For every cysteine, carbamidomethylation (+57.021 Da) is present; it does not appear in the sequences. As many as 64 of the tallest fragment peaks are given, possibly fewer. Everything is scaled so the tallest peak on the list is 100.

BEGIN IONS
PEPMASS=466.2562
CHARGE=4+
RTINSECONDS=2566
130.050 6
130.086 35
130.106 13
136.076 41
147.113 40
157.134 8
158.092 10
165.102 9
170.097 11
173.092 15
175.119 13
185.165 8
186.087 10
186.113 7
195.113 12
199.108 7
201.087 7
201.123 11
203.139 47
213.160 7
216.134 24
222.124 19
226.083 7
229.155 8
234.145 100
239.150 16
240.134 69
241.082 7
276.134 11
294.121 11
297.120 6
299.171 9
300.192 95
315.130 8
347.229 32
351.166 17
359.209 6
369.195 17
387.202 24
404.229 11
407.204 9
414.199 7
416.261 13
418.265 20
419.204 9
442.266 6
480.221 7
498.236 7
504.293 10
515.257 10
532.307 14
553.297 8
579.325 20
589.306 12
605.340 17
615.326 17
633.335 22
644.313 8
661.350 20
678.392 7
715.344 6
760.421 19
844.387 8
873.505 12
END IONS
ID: QKFQEAEKLVENALSK
P(correct): 0.99
Modified residues: none
Precursor mass error: +0.6 ppm
Matched intensity: 52%
Bond coverage: 9 of 15
Observed mass: 1860.996 Da
Peak labels: {"234.145": "y2", "240.134": "b2-NH3", "147.113": "y1", "130.086": "y1-NH3", "347.229": "y3", "387.202": "b3-NH3", "216.134": "y2-H2O", "661.350": "y6", "418.265": "y4", "760.421": "y7", "239.150": "b2-H2O", "173.092": "EA-CO internal", "532.307": "y5", "873.505": "y8", "201.123": "y4-NH3^2+", "276.134": "FQ internal", "404.229": "b3", "186.087": "NA internal", "515.257": "b4-NH3", "158.092": "NA-CO internal", "299.171": "NAL internal", "315.130": "ENA internal", "185.165": "LV-CO internal", "844.387": "b7-NH3", "213.160": "LV internal", "414.199": "VENA internal", "201.087": "EA internal", "715.344": "b6-NH3", "442.266": "AEKL internal", "297.120": "ENA-H2O internal"}

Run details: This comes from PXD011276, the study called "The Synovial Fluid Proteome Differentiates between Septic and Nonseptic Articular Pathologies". The sample originates from Equus caballus. Sample details: material: synovial fluid; health: osteochondrosis; extract: ProteoMiner low-abundance protein enrichment, on-bead tryptic digest. The protease here was trypsin. Measurements were performed with Q Exactive as the instrument.